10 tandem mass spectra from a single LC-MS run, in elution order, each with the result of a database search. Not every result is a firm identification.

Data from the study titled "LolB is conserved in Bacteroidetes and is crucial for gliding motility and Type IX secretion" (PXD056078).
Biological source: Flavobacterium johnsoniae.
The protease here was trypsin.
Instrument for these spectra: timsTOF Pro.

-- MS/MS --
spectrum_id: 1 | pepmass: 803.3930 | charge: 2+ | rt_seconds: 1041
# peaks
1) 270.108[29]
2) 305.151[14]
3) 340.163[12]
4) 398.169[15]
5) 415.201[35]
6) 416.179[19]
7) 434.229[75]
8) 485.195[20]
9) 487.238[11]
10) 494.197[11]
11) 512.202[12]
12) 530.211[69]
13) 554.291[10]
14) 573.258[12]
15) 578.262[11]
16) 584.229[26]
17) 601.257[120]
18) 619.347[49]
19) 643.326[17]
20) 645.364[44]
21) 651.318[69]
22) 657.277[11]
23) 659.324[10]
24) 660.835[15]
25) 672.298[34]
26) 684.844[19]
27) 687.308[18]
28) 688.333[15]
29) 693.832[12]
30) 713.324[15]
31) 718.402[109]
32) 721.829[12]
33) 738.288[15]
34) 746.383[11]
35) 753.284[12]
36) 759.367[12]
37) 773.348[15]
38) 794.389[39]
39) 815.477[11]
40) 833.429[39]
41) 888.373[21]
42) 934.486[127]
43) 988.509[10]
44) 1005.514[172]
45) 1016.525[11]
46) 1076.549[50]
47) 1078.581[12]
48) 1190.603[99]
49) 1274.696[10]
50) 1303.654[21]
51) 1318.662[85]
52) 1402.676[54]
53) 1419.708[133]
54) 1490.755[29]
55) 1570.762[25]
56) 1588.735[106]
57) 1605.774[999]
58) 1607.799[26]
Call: DATQNAATDVK[Carbamidomethyl]DATK [75%]
Neutral mass: 1604.771 Da
Interpreted peaks:
m/z 270.108: b3-H2O+
m/z 398.169: b4-H2O+
m/z 416.179: b4+
m/z 434.229: y4+
m/z 512.202: b5-H2O+
m/z 530.211: b5+
m/z 578.262: b11-NH3++
m/z 584.229: b6-NH3+
m/z 601.257: b6+
m/z 619.347: y5+
m/z 651.318: y12-NH3++
m/z 672.298: b7+
m/z 718.402: y6+
m/z 721.829: b14-NH3++
m/z 773.348: b8+
m/z 794.389: precursor-H2O++
m/z 833.429: y7+
m/z 888.373: b9+
m/z 934.486: y8+
m/z 988.509: y9-NH3+
m/z 1005.514: y9+
m/z 1076.549: y10+
m/z 1190.603: y11+
m/z 1318.662: y12+
m/z 1402.676: y13-NH3+
m/z 1419.708: y13+
m/z 1490.755: y14+
m/z 1605.774: precursor+

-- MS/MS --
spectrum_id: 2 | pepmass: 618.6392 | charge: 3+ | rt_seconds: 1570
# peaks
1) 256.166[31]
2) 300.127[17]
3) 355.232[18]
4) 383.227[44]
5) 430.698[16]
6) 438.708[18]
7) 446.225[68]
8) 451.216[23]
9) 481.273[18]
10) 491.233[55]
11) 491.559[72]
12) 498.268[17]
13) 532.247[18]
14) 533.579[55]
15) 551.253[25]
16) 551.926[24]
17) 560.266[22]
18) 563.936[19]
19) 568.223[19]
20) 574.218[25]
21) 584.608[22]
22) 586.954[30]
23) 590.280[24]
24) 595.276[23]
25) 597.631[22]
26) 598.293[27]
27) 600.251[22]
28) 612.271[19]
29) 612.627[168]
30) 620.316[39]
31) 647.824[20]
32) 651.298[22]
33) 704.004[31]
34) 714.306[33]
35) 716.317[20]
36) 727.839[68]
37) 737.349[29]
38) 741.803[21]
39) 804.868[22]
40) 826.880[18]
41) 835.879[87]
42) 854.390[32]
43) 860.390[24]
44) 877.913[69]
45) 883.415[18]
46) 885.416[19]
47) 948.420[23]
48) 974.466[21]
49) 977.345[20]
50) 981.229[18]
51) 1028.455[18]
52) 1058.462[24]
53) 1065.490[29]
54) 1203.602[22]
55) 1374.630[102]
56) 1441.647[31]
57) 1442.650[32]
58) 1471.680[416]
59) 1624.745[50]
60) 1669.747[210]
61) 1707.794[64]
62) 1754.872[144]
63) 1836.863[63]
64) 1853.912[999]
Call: VIST[Dehydrated]PGQLTDHYNPSDK [50%]; alternatively VIS[Dehydrated]TPGQLTDHYNPSDK [40%]
Neutral mass: 1852.896 Da
Interpreted peaks (first sequence):
m/z 355.232: a4+
m/z 383.227: b4+
m/z 430.698: y7++
m/z 446.225: y4+
m/z 560.266: y5+
m/z 595.276: y10++
m/z 612.627: precursor-H2O+++
m/z 647.824: b12++
m/z 860.390: y7+
m/z 877.913: y16++
m/z 1058.462: y9-H2O+
m/z 1374.630: y12+
m/z 1471.680: y13+
m/z 1707.794: b16+

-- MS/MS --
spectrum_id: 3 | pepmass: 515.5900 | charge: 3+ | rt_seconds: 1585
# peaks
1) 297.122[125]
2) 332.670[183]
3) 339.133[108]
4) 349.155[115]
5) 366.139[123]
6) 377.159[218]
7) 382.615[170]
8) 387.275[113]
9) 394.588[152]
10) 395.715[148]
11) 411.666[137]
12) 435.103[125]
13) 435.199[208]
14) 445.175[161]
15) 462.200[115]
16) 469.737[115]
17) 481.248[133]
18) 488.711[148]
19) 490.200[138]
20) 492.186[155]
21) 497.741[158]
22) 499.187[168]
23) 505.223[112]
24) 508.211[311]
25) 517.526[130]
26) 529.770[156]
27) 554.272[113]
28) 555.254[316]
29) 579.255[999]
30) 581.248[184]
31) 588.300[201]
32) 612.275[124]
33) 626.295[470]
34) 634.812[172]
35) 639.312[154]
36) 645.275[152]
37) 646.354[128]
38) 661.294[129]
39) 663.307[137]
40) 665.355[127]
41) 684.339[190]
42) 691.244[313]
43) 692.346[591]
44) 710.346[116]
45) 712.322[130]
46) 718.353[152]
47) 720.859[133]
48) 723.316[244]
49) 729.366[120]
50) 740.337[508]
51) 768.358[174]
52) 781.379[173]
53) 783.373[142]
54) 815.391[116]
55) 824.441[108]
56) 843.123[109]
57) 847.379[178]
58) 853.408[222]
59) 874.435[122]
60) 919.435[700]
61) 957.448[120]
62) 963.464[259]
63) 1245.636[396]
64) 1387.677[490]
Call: SAT[Dehydrated]EHAILNANYMK [50%]; alternatively SATE[Dehydrated]HAILNANYMK [25%]; alternatively S[Dehydrated]ATEHAILNANYMK [10%]
Neutral mass: 1543.748 Da
Interpreted peaks (first sequence):
m/z 490.200: b5-H2O+
m/z 508.211: b5+
m/z 555.254: y4+
m/z 579.255: b6+
m/z 626.295: y5+
m/z 692.346: b7+
m/z 720.859: y13-NH3++
m/z 723.316: y6-NH3+
m/z 729.366: y13++
m/z 740.337: y6+
m/z 853.408: y7+

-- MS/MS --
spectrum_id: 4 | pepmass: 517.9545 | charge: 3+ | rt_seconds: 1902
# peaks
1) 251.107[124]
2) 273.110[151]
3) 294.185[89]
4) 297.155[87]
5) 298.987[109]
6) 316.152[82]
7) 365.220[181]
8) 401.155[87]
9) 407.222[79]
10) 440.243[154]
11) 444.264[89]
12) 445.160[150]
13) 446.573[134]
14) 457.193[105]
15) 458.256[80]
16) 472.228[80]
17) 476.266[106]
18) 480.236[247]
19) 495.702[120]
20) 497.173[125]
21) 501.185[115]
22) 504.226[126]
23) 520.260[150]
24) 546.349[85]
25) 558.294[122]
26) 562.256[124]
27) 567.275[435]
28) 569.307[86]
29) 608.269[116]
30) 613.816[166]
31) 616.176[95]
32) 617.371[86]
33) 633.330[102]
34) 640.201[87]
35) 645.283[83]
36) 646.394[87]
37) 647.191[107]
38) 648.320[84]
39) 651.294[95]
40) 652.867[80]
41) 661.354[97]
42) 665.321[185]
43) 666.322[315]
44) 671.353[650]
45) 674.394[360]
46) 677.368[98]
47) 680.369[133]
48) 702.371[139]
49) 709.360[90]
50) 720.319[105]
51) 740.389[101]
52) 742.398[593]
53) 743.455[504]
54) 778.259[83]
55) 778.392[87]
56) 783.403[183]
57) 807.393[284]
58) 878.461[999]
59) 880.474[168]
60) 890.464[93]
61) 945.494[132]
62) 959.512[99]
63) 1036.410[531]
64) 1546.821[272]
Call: VVKPYSPTISDAFK [99%]
Modified residues: none; Elemental formula: C73H114N16O21; Cleavages seen: 7 of 13; Neutral mass: 1550.842 Da
Interpreted peaks:
m/z 294.185: y2+
m/z 316.152: int(ISD)
m/z 365.220: y3+
m/z 480.236: y4+
m/z 567.275: y5+
m/z 646.394: a6+
m/z 674.394: b6+
m/z 677.368: y12++
m/z 680.369: y6+
m/z 878.461: y8+

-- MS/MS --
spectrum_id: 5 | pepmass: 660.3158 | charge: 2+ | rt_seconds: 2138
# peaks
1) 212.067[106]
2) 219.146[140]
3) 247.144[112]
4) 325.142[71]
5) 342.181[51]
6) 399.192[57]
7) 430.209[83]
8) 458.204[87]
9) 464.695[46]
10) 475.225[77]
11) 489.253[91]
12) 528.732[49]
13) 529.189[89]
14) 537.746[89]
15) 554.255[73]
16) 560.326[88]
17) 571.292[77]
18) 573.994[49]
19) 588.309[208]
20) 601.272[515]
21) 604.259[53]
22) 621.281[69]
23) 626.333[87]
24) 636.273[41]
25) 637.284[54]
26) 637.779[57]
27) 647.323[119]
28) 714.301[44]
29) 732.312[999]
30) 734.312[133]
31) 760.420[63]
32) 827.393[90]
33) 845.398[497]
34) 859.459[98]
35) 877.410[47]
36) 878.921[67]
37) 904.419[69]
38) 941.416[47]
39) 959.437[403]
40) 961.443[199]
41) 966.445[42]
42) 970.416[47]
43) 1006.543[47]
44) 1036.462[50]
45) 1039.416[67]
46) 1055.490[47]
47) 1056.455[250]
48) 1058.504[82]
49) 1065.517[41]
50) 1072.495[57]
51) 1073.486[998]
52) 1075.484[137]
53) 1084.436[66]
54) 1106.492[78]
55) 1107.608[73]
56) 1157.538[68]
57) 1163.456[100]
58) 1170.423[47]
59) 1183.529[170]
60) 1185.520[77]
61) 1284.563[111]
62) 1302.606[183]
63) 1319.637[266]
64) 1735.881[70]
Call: FVNNNEQNLEV [45%]
Neutral mass: 1318.617 Da
Interpreted peaks:
m/z 219.146: a2+
m/z 247.144: b2+
m/z 458.204: b4-NH3+
m/z 475.225: b4+
m/z 827.393: y7-H2O+
m/z 845.398: y7+
m/z 941.416: y8-H2O+
m/z 959.437: y8+
m/z 1055.490: b9-H2O+
m/z 1056.455: b9-NH3+
m/z 1073.486: b9+
m/z 1185.520: b10-NH3+

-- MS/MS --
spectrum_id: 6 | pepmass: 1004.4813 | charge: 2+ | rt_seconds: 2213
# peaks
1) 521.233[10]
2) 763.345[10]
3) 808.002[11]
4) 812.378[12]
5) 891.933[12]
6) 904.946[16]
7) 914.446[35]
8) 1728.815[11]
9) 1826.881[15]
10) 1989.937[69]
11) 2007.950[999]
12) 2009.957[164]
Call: YPIGTC[Carbamidomethyl]ANETPTALHTVY [60%]
Neutral mass: 2006.948 Da
Interpreted peaks:
m/z 763.345: b7+
m/z 904.946: b17-H2O++
m/z 914.446: y17-NH3++
m/z 1826.881: b17+
m/z 2007.950: precursor+

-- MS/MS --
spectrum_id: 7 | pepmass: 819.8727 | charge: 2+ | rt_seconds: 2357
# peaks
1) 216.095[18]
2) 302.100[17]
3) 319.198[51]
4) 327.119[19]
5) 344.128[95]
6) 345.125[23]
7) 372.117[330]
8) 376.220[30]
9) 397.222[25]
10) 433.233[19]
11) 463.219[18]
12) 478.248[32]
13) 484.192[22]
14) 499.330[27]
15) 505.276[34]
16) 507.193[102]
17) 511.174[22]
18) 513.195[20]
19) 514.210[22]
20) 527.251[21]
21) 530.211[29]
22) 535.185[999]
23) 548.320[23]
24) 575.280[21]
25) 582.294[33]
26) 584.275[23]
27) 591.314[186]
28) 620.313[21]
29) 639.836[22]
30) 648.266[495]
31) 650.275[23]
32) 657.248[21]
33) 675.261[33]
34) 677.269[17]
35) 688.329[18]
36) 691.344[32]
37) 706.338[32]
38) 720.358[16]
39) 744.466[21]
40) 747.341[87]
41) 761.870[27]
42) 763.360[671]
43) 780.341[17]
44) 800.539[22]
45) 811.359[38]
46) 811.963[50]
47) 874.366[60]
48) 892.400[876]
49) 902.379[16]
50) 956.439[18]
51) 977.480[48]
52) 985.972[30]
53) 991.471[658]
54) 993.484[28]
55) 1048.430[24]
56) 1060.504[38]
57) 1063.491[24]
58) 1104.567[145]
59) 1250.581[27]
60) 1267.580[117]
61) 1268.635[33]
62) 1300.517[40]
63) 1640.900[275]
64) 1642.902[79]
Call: C[Pyro-carbamidomethyl]EVYLVEGDSAGGTAK [70%]
Neutral mass: 1637.731 Da
Interpreted peaks:
m/z 302.100: int(EGD)
m/z 319.198: y3+
m/z 344.128: a3+
m/z 372.117: b3+
m/z 376.220: y4+
m/z 507.193: a4+
m/z 535.185: b4+
m/z 591.314: y7+
m/z 648.266: b5+
m/z 688.329: y8-H2O+
m/z 706.338: y8+
m/z 747.341: b6+
m/z 763.360: y9+
m/z 811.359: precursor-NH3++
m/z 892.400: y10+
m/z 991.471: y11+
m/z 1048.430: b9+
m/z 1104.567: y12+
m/z 1250.581: y13-NH3+

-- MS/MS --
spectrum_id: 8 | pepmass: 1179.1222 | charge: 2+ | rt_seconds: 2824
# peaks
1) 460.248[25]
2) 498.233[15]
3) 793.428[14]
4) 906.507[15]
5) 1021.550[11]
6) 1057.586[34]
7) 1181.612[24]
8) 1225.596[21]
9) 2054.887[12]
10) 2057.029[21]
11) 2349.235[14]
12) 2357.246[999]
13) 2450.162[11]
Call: PNIALSTGQGLQGVDIYGLPSTR [60%]
Neutral mass: 2356.230 Da
Interpreted peaks:
m/z 460.248: y4+
m/z 793.428: y7+
m/z 906.507: y8+
m/z 1021.550: y9+
m/z 2357.246: precursor+

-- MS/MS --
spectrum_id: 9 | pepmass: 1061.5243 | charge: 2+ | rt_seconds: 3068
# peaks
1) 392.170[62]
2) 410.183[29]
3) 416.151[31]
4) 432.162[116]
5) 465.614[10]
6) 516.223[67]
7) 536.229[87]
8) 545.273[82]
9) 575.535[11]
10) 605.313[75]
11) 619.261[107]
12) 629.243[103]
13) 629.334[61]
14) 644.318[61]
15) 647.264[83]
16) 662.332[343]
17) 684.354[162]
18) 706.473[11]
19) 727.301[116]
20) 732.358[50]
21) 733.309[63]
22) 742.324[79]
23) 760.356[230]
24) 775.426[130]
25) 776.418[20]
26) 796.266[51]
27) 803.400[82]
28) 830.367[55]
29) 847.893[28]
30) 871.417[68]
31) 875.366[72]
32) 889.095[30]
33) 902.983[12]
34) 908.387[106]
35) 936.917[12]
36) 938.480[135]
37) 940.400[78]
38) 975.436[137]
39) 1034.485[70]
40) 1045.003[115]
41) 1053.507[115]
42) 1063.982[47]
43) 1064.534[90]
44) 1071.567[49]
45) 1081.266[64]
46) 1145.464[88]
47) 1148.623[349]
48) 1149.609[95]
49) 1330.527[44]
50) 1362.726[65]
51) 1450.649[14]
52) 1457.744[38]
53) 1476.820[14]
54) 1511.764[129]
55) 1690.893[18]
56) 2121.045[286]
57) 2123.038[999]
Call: MWNSQIDVPLYIGSEEIK [99%]
Modified residues: none; Elemental formula: C96H148N22O30S; Cleavages seen: 10 of 17; Neutral mass: 2121.034 Da
Interpreted peaks:
m/z 432.162: b3+
m/z 516.223: int(WNSQ)
m/z 605.313: y5+
m/z 629.243: b5-H2O+
m/z 644.318: y6-H2O+
m/z 647.264: b5+
m/z 662.332: y6+
m/z 742.324: b6-H2O+
m/z 760.356: b6+
m/z 775.426: y7+
m/z 875.366: b7+
m/z 902.983: y16++
m/z 938.480: y8+
m/z 1148.623: y10+
m/z 1362.726: y12+
m/z 1690.893: y15+

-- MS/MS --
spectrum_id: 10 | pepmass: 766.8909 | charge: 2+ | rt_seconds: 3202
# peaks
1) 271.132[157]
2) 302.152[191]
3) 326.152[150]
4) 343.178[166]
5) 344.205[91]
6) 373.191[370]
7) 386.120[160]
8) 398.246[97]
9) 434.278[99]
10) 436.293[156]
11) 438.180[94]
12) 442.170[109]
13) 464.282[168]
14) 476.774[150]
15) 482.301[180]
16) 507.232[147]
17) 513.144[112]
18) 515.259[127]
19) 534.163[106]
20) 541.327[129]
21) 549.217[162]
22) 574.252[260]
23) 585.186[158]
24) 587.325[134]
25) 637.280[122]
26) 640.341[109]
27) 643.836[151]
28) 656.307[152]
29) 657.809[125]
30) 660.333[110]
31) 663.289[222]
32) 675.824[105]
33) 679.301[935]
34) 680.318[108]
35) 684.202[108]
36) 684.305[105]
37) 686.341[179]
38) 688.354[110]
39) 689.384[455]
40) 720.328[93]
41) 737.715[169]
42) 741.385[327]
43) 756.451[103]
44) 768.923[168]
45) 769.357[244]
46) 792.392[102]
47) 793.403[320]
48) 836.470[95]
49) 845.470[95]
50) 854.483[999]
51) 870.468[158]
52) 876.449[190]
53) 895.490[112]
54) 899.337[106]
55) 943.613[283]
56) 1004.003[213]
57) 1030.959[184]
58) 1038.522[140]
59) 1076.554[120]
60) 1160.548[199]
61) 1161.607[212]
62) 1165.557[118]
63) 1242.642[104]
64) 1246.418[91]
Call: GMLAPGITLPGSFGQS [80%]
Neutral mass: 1531.767 Da
Interpreted peaks:
m/z 302.152: b3+
m/z 373.191: b4+
m/z 640.341: b7+
m/z 679.301: y7+
m/z 741.385: b8+
m/z 792.392: y8+
m/z 836.470: b9-H2O+
m/z 854.483: b9+
m/z 1242.642: b13+